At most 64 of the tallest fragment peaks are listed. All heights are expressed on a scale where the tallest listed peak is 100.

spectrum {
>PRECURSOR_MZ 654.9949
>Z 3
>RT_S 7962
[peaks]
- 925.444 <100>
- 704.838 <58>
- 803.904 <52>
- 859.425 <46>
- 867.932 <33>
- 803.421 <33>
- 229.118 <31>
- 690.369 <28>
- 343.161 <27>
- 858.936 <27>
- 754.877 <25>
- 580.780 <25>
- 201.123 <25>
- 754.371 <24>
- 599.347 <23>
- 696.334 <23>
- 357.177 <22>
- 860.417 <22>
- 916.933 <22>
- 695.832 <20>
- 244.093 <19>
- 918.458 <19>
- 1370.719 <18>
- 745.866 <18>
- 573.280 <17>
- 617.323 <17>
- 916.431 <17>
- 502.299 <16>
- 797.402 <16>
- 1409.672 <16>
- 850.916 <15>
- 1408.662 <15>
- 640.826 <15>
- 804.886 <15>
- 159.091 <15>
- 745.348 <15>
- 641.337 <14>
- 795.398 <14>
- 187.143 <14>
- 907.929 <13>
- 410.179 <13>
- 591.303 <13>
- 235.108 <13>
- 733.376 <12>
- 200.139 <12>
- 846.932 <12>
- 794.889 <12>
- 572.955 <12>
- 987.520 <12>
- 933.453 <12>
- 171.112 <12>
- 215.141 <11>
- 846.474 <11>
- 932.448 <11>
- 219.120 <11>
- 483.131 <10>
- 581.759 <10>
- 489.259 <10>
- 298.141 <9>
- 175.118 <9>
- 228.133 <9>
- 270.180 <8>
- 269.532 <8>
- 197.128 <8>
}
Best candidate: IDQVVPEIIDSVDGLNAK plus a calcium ion in place of two protons (+37.947 Da), site not determined (90%)
Fragment ions:
502.299 → y5
617.323 → y6 +D
803.421 → y8 +SV
918.458 → y9 +D
1408.662 → y13
704.838 → y13^2
754.371 → y14^2 +V
803.904 → y15^2 +V
867.932 → y16^2 +Q
925.444 → y17^2 +D
229.118 → b2 +ID
357.177 → b3 +Q
932.448 → b8
200.139 → y2-18
695.832 → y13-18^2
745.866 → y14-17^2
794.889 → y15-18^2
795.398 → y15-17^2
858.936 → y16-18^2
859.425 → y16-17^2
916.431 → y17-18^2
916.933 → y17-17^2
201.123 → a2
171.112 → int GL
197.128 → int VP
228.133 → int QV
244.093 → int DQ
343.161 → int DQV
696.334 → y13-18^2 iso1
754.877 → y14^2 iso1
933.453 → b8 iso1
1409.672 → y13 iso1

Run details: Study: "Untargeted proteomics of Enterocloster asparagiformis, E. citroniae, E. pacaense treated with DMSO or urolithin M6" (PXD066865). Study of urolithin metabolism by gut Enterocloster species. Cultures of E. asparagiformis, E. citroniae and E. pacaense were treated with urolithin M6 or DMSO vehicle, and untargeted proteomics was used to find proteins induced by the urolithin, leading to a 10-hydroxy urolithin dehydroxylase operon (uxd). Experimental condition: material: cell lysate; treatment: vehicle (DMSO); time: 4 h. Proteolysis: trypsin. Data acquired on Orbitrap Fusion.